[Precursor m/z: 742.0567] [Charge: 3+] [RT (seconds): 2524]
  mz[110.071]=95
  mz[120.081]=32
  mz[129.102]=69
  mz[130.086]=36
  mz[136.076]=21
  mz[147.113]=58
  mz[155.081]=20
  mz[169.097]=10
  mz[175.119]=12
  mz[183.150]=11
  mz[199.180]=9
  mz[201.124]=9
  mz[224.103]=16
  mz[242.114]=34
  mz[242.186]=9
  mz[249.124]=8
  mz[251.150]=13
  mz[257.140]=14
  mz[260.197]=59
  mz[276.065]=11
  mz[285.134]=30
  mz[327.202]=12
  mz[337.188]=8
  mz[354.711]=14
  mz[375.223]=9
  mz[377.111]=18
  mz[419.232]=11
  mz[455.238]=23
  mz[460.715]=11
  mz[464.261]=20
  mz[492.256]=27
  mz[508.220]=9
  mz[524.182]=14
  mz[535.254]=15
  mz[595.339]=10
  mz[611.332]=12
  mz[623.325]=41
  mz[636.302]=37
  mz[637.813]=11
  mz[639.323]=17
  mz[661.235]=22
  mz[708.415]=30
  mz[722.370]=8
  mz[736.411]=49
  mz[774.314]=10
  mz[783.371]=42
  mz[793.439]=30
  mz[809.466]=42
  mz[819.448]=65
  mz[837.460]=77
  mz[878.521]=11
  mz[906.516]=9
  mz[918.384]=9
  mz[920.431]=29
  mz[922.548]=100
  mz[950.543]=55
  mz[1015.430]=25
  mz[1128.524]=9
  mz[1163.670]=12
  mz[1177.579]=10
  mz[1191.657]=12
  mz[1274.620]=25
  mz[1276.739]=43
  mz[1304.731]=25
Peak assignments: [(110.071, "Imm-H"), (120.081, "Imm-F"), (129.102, "y1-H2O"), (130.086, "y1-NH3"), (147.113, "y1"), (155.081, "internal GP"), (169.097, "internal PA"), (201.124, "internal SL"), (224.103, "internal PGS-H2O"), (242.114, "internal PGS"), (242.186, "y2-H2O"), (249.124, "internal FT"), (251.150, "internal LH"), (257.140, "internal HF-CO"), (260.197, "y2"), (276.065, "internal C(cam)D"), (285.134, "internal HF"), (375.223, "y3"), (377.111, "internal TC(cam)D"), (419.232, "b9++"), (455.238, "b5"), (460.715, "y7++"), (492.256, "internal PGSLH"), (524.182, "internal FTC(cam)D"), (535.254, "y4"), (623.325, "b7"), (636.302, "y5"), (637.813, "y11++"), (639.323, "internal PGSLHF"), (708.415, "a8"), (736.411, "b8"), (783.371, "y6"), (809.466, "a9"), (819.448, "b9-H2O"), (837.460, "b9"), (920.431, "y7"), (922.548, "a10"), (950.543, "b10"), (1191.657, "b13"), (1274.620, "y11"), (1276.739, "a14"), (1304.731, "b14")]
ID: SGGPRPAITLPGSLHFTC(cam)DLK [secure, 99%]
Modified residues: carbamidomethylation on C18
Molecular formula: C98H158N28O29S
Monoisotopic mass: 2223.1470 Da
Residues the ladder does not order: S1-R5, P6-A7, P11-S13

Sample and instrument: The sample: run type: standard. Ions fragmented via HCD. Sample: chemically synthesised peptides.